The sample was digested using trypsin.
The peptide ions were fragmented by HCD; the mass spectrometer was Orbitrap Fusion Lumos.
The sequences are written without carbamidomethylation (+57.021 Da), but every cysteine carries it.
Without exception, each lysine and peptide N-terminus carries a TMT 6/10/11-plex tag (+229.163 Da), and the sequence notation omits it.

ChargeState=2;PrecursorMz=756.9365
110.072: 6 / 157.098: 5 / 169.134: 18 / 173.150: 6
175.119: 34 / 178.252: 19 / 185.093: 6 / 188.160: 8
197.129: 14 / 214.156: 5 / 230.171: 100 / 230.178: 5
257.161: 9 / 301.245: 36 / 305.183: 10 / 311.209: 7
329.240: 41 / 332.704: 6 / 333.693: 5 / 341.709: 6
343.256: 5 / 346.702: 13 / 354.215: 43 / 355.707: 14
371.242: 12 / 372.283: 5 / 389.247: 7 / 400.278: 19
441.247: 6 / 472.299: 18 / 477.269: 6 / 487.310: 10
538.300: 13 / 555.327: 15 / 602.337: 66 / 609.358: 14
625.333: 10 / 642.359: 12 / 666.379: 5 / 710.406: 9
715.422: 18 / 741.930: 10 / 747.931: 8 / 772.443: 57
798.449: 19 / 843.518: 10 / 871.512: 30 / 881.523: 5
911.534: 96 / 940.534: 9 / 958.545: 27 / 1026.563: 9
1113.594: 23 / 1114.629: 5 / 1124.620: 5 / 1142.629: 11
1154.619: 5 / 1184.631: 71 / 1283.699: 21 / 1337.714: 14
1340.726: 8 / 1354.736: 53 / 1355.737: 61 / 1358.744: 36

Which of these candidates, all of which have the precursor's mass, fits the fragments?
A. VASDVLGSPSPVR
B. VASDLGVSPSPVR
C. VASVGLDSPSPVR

B; VASDLGVSPSPVR. Matched b and y ions per candidate: 15 for A, 18 for B and 13 for C.

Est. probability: 99%
Peaks accounted for:
175.119,y1
371.242,y3
555.327,y5
642.359,y6
798.449,y8
911.534,y9
1026.563,y10
1113.594,y11
1184.631,y12
329.240,b1
400.278,b2
487.310,b3
602.337,b4
715.422,b5
772.443,b6
871.512,b7
958.545,b8
1142.629,b10
257.161,y2-17
354.215,y3-17
441.247,y4-17
538.300,y5-17
625.333,y6-17
940.534,b8-18
1124.620,b10-18
301.245,a1
372.283,a2
843.518,a7
1114.629,a10
747.931,p-18^2+
157.098,GV internal
169.134,PV-28 internal
185.093,SP internal
197.129,PV internal
230.171,cleaved tag